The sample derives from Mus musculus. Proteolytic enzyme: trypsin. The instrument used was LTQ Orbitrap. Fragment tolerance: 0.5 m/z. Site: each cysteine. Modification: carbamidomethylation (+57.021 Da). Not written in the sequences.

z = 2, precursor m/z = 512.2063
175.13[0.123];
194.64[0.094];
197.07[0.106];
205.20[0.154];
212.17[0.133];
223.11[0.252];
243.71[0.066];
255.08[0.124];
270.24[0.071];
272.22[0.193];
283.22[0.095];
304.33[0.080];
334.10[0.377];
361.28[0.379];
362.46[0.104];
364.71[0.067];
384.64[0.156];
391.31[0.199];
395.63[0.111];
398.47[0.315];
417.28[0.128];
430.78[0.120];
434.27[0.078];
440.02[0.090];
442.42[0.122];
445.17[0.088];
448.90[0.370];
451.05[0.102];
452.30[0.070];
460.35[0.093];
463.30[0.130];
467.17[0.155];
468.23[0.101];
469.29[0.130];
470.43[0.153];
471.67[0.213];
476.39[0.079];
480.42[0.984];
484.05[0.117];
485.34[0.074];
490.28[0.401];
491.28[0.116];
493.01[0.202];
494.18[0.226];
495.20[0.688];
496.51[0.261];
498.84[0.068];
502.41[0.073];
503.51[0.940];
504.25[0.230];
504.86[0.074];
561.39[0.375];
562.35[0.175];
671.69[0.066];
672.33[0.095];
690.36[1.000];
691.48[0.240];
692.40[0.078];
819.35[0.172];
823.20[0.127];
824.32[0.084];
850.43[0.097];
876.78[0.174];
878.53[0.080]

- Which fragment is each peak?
  175.13 [y1], 304.33 [y2], 361.28 [y3], 490.28 [y4], 561.39 [y5], 690.36 [y6], 819.35 [y7], 205.20 [b2], 334.10 [b3], 463.30 [b4], 672.33 [y6-H2O], 445.17 [b4-H2O], 503.51 [prec-H2O 2+], 362.46 [y3 M+1], 491.28 [y4 M+1], 562.35 [y5 M+1], 691.48 [y6 M+1]

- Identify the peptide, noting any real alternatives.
  1. M[+15.9949]GEEAEGER, 99%

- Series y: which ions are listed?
  y1, y2, y3, y4, y5, y6 and y7.

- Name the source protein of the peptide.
  Interferon-induced protein with tetratricopeptide repeats 3 (Ifit3, Q64345), residues 220 to 228; number of other genes with the same peptide: 1.